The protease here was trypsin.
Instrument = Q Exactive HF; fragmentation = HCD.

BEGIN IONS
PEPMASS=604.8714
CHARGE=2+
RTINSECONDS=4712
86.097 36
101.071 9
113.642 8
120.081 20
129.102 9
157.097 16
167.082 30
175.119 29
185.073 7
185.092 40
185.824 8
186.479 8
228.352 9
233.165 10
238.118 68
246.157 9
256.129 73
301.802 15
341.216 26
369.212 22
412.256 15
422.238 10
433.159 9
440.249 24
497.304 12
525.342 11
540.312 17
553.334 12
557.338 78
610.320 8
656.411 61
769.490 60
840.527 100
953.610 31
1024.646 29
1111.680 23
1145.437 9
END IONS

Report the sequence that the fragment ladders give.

The precursor has m/z 604.8714 and charge 2+, which gives a neutral mass of 1207.728 Da.

y fragments, read from the C-terminus, starting with one water and one proton (19.018):
y1 175.119: +156.101 = R
y2 246.157: +71.038 = A
y(n) 557.338: +311.181 = a gap, left open
y(n) 656.411: +99.073 = V
y(n) 769.490: +113.079 = L/I
y(n) 840.527: +71.037 = A
y(n) 953.610: +113.083 = L/I
y(n) 1024.646: +71.036 = A
y(n) 1111.680: +87.034 = S
Last y -> MH+ (whole peptide): 97.06 = P

b series read N-terminus first; origin at a proton (1.007):
b2 185.092: +184.085 = a mass that would fit P + S
b3 256.129: +71.037 = A
b4 369.212: +113.083 = L/I
b5 440.249: +71.037 = A
b6 553.334: +113.085 = L/I

Combined: PSALALV[gap 311.181]AR. These steps give only the mass of each gap. Any L could be I.

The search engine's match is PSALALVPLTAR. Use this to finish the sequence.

Gap 311.181 -> PLT (311.185)
Total: 1207.729 Da calculated, 1207.728 Da from the precursor.

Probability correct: 0.99
Identified fragments:
y1 175.12
y2 246.16
y5 557.34
y6 656.41
y7 769.49
y8 840.53
y9 953.61
y10 1024.65
y11 1111.68
b2 185.09
b3 256.13
b4 369.21
b5 440.25
b6 553.33
y5-NH3 540.31
y8-NH3²⁺ 412.26
b2-H2O 167.08
b3-H2O 238.12
b5-H2O 422.24
a2 157.10
a4 341.22
a6 525.34
immonium L/I 86.10